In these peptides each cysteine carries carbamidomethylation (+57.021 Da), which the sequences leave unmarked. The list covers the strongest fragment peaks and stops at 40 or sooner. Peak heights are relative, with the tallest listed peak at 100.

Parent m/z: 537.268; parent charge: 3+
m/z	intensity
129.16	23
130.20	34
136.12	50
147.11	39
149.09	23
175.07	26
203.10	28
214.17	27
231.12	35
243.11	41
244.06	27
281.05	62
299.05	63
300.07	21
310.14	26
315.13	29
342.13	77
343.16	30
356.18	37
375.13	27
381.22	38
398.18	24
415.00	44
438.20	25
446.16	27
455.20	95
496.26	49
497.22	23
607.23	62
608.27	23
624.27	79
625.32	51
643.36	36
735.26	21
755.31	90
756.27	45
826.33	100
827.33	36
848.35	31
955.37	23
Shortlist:
#1 VNQLVTEAMQDAYK [confident]
Mods: none; Molecular formula: C69H112N18O24S; Explained intensity: 50%; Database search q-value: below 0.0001
Interpreted peaks:
- y7+, 826.33
- b4+, 455.20
- y6+, 755.31
- y5+, 624.27
- b3+, 342.13
- imm Y, 136.12
- y4+, 496.26
- y6+ iso1, 756.27
- y1+, 147.11
- y3+, 381.22
- y7+ iso1, 827.33
- b2+, 214.17
- y2+, 310.14
- b4-NH3+, 438.20
- y1-H2O+, 129.16
- y8+, 955.37

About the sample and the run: The biological material was derived from Trichodesmium erythraeum IMS101. Proteins were proteolysed with trypsin. MS used: Orbitrap Fusion. The fragment scans are low resolution (about ±0.5 m/z).